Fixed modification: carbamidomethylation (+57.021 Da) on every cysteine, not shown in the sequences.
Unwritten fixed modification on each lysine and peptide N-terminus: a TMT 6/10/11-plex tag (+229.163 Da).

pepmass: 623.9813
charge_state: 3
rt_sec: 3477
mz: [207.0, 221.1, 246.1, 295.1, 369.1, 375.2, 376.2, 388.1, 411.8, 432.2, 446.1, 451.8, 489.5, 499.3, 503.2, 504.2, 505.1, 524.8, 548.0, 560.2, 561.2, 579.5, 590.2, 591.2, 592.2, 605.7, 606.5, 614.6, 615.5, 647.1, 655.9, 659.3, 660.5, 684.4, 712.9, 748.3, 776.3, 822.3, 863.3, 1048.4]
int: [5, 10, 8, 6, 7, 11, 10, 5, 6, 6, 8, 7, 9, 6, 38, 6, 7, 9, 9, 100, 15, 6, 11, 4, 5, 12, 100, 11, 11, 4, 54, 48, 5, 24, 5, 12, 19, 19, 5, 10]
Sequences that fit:
1. YIQDLDACETGTVR (fairly high, 90%)
PTMs: only the fixed ones; Mass error: +4.2 ppm; Intensity explained: 29%; Backbone bonds with an ion: 5 of 13; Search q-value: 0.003; Organism: Homo sapiens
Peaks accounted for:
m/z 375.2: y3
m/z 411.8: y7++
m/z 432.2: y4
m/z 489.5: b6++
m/z 505.1: y9++
m/z 524.8: b7++
m/z 606.5: a3
m/z 748.3: b11++
m/z 822.3: y7
m/z 1048.4: b7

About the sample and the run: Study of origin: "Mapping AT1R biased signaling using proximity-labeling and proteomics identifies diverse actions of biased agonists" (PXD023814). Taxon: Homo sapiens. The study maps proteins near the angiotensin II type 1 receptor (AT1R) after stimulation with six ligands of different bias (full agonist, partial agonist, G protein-biased and beta-arrestin-biased agonists) at 90 s, 10 min and 60 min, using APEX peroxidase proximity labeling in receptor-overexpressing cells. Biotinylated proteins were enriched and quantified by multiplexed TMT proteomics, with four independent experiments per time point. Conditions of this sample: material: cells (streptavidin-enriched proximity-labeled proteins); genotype: doxycycline-inducible AT1R-APEX overexpression; extract: biotin-streptavidin enrichment; method: TMT multiplexed labeling, Orbitrap. Proteolysis: trypsin. Fragmentation was done with CID. Fragment m/z values are accurate only to about 0.5.